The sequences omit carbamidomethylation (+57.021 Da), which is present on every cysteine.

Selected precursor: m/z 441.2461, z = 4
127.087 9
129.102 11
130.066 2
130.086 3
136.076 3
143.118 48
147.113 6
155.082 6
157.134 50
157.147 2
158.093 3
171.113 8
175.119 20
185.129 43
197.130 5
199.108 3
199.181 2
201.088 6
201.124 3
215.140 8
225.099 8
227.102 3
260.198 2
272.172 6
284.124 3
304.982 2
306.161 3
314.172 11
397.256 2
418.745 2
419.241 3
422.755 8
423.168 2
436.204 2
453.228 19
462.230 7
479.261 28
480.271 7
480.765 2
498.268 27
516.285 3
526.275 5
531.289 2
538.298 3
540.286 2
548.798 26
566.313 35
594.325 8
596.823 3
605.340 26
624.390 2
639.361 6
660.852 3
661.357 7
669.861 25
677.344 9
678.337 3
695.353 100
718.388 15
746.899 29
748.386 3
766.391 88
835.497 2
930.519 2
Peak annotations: 143.118 a2, 158.093 y1-NH3, 171.113 b2, 175.119 y1, 284.124 internal GPE, 422.755 y7²⁺, 462.230 y4, 479.261 y12³⁺, 480.271 y8²⁺, 498.268 y13³⁺, 531.289 y14³⁺, 540.286 y9-NH3²⁺, 548.798 y9²⁺, 596.823 y10-NH3²⁺, 605.340 y10²⁺, 660.852 y11-H2O²⁺, 669.861 y11²⁺, 718.388 y12²⁺, 746.899 y13²⁺
Possible identities: {"GLVGPELHDRLLSAER": "99%"}
PTMs: none; Formula: C76H128N24O24; Calculated monoisotopic mass: 1760.9533 Da; Precursor error: +1.1 ppm; Bond coverage: 10 of 15; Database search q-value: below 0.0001; From protein: Plectin (Plec, Q9QXS1); Residues: 3895-3910; Protein's organism: Mus musculus

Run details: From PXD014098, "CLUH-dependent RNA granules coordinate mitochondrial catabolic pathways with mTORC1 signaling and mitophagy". Sample species: Mus musculus. Conditions of this sample: material: primary hepatocytes; genotype: liver-specific Cluh knockout. The peptides come from proteins digested with trypsin. Precursors were fragmented using HCD; instrument: Q Exactive.